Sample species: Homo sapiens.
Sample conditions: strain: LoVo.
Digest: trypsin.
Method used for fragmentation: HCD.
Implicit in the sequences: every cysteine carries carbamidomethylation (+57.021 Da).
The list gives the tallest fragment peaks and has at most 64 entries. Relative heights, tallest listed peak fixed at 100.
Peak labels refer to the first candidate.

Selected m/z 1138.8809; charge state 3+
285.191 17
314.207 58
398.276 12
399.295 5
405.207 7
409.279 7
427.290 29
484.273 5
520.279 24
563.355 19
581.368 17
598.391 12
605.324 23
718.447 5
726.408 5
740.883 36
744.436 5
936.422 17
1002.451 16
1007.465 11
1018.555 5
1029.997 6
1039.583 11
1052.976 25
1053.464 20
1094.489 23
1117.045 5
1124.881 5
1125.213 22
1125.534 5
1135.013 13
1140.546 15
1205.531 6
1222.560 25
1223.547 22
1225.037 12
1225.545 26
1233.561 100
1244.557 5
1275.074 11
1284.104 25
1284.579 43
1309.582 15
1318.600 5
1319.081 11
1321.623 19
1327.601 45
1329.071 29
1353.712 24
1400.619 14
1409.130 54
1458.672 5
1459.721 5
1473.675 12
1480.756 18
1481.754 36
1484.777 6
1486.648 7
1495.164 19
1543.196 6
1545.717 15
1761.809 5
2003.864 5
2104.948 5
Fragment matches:
y23²⁺	1233.561
b3	314.207
y26²⁺	1409.130
y25²⁺	1327.601
b4	427.290
y23-NH3²⁺ isotope	1225.545
y11	1222.560
y20²⁺	1052.976
y24²⁺	1284.104
y5	605.324
y10	1094.489
y12	1321.623
y8	936.422
b5-NH3	581.368
internal-LK[Carbamyl]	285.191
y19²⁺	1002.451
y14	1545.717
y26-NH3²⁺	1400.619
b5	598.391
y23-NH3²⁺	1225.037
internal-LLK[Carbamyl]	398.276
y9	1007.465
y24-H2O²⁺	1275.074
y25-NH3²⁺	1319.081
b4-H2O	409.279
y3	405.207
y11-NH3	1205.531
y16	1761.809
y19	2003.864
a4	399.295
y13	1458.672
y20	2104.948
b6-NH3	744.436
y25-H2O²⁺	1318.600
Putative peptide: SILLK[Carbamyl]YSTPTYTGGQSESHVQSASEDTVTER
Probability: 0.90
Could also be: [Carbamyl]-SILLKYSTPTYTGGQSESHVQSASEDTVTER [0.05]
Modifications: carbamylation on K5 | Monoisotopic mass: 3413.6223 Da | Explained intensity: 60% | Cleavages seen: 18 of 30 | Protein match: tRNA (guanine(27)-N(2))-dimethyltransferase (TRMT1L, Q7Z2T5) | Location: 686-716